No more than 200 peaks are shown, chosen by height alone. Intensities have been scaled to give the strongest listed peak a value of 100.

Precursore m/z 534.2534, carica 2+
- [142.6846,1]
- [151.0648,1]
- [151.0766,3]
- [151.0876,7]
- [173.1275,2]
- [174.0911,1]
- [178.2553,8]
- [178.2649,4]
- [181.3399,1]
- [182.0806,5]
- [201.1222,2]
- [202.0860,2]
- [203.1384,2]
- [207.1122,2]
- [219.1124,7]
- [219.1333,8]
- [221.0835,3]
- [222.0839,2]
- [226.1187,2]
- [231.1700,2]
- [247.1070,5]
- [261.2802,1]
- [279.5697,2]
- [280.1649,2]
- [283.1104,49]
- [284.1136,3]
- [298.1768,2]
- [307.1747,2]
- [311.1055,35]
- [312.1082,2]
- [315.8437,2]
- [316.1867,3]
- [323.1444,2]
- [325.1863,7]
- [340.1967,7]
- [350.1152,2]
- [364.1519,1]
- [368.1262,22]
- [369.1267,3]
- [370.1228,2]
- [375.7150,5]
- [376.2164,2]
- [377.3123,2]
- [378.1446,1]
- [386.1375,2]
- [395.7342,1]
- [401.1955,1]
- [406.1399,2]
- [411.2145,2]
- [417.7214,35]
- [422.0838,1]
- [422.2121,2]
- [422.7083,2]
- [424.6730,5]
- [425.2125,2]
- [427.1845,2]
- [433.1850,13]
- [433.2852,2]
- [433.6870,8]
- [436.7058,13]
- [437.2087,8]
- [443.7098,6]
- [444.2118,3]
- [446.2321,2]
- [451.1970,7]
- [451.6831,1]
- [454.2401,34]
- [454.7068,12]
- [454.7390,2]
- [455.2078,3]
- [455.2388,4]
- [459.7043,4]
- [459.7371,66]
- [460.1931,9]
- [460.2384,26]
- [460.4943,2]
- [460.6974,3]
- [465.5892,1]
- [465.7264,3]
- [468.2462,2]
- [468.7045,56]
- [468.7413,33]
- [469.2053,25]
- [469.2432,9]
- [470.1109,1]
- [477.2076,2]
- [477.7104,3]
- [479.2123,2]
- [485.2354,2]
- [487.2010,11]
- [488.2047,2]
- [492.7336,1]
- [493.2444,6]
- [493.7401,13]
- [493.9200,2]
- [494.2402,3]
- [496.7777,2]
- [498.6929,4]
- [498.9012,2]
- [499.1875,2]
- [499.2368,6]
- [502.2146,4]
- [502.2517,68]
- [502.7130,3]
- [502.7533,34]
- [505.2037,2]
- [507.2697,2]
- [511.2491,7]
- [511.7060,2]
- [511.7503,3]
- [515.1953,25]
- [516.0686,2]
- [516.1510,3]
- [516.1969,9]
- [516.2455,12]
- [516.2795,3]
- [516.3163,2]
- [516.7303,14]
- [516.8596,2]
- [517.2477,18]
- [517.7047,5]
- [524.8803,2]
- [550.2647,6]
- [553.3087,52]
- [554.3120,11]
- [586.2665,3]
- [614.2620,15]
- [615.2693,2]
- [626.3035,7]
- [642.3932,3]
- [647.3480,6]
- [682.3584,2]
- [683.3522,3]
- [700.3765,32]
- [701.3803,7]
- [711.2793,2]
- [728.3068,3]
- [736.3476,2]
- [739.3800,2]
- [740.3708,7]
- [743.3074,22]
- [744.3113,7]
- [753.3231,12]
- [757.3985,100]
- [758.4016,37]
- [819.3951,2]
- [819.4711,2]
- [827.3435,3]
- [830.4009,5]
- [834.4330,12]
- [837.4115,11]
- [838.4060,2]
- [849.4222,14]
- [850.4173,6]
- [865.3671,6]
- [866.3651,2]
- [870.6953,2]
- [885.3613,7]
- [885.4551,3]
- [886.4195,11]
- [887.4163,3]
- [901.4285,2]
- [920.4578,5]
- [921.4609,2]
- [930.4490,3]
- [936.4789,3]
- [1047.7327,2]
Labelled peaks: 203.14 (y2); 219.11 (y4-NH3^2); 247.11 (b2-CH4SO); 283.11 (a2); 284.11 (a2 isotope); 311.11 (b2); 312.11 (b2 isotope); 323.14 (internal NHA); 340.20 (y3); 350.12 (b3-H2O); 368.13 (b3); 369.13 (b3 isotope); 422.21 (internal VNHA); 424.67 (b7-NH3^2); 433.19 (b7^2); 433.69 (b7^2 isotope); 451.20 (b4-CH4SO); 454.24 (y4); 459.70 (b8-H2O^2); 460.19 (b8-NH3^2); 460.70 (b8-NH3^2 isotope); 468.70 (b8^2); 469.21 (b8^2 isotope); 487.20 (a4); 488.20 (a4 isotope); 502.25 (precursor-CH4SO^2); 502.75 (precursor-CH4SO^2 isotope); 515.20 (b4); 516.20 (b4 isotope); 550.26 (b5-CH4SO); 553.31 (y5); 554.31 (y5 isotope); 586.27 (a5); 614.26 (b5); 615.27 (b5 isotope); 683.35 (y6-NH3); 700.38 (y6); 701.38 (y6 isotope); 711.28 (b6-NH3); 728.31 (b6); 740.37 (y7-NH3); 757.40 (y7); 758.40 (y7 isotope); 865.37 (b7); 866.37 (b7 isotope); 920.46 (y8); 921.46 (y8 isotope)
Leading candidate: M[Oxidation]YGFVNHAL 0.99
Modified residues: oxidation on M1
Monoisotopic mass: 1066.4906 Da
Taxon: Homo sapiens
Measured neutral mass: 1066.492 Da
Residues the ladder does not order: none

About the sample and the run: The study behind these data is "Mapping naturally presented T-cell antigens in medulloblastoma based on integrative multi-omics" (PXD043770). Species: Homo sapiens. Sample details: material: brain tumor tissue; clinical group: medulloblastoma; extract: HLA class I immunoprecipitation (W6/32). The peptides were not produced by a protease digestion step. The instrument in this experiment was Orbitrap Fusion Lumos; ions were fragmented by CID.